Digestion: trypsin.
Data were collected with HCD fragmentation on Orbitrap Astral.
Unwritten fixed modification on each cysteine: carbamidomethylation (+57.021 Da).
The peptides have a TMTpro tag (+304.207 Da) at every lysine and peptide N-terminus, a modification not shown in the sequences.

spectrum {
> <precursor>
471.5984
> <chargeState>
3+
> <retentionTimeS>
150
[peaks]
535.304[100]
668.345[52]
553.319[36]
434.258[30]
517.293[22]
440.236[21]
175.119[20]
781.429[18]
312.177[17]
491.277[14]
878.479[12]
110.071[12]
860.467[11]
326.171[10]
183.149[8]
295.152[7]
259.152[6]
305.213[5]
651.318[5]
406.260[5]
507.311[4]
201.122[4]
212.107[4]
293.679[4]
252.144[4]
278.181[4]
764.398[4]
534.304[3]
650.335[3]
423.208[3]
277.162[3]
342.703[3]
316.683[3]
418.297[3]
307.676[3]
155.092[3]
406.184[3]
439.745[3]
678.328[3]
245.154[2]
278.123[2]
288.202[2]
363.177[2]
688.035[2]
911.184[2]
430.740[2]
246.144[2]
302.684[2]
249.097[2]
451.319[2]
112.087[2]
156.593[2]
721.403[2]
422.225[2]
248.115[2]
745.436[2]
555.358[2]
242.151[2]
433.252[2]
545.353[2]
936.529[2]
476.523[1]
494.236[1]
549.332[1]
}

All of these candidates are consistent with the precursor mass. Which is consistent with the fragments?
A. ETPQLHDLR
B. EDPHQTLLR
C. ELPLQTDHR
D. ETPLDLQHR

Best fit: D

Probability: 99%
Fragment ions: 175.119: y1; 312.177: y2; 156.593: y2 2+; 440.236: y3; 553.319: y4; 277.162: y4 2+; 668.345: y5; 781.429: y6; 878.479: y7; 439.745: y7 2+; 434.258: b1; 535.304: b2; 745.436: b4; 860.467: b5; 295.152: y2-NH3; 422.225: y3-H2O; 423.208: y3-NH3; 212.107: y3-NH3 2+; 650.335: y5-H2O; 651.318: y5-NH3; 764.398: y6-NH3; 430.740: y7-H2O 2+; 517.293: b2-H2O; 406.260: a1; 507.311: a2; 242.151: int(LQ); 326.171: int(PLD); 494.236: int(DLQH); 110.071: H immonium; 112.087: R-NH3 immonium; 305.213: whole tag